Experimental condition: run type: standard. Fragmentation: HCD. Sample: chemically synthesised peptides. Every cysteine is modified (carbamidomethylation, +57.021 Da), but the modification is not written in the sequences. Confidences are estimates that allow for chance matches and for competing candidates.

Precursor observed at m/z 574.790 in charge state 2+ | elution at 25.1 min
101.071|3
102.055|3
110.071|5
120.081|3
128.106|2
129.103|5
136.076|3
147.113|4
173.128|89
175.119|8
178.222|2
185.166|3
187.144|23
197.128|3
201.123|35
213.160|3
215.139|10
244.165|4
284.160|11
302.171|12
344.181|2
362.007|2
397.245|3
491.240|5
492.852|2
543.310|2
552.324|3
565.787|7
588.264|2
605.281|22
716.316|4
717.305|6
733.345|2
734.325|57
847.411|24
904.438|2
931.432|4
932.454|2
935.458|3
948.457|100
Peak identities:
175.119: y1
491.240: y4
605.281: y5
734.325: y6
847.411: y7
948.457: y8
201.123: b2
302.171: b3
716.316: y6-H2O
717.305: y6-NH3
931.432: y8-NH3
284.160: b3-H2O
397.245: b4-H2O
173.128: a2
565.787: p-H2O²⁺
187.144: TI-CO internal
197.128: TI-H2O internal
215.139: TI internal
344.181: TIE internal
101.071: immonium Q
102.055: immonium E
Potential peptides:
1) TVTIENGMQR | almost certain, 99%
Modified residues: none
Molecular formula: C46H81N15O17S
Calculated mass: 1147.5656 Da
Neutral mass: 1147.565 Da
Order taken from the database: T1-V2, G7-Q9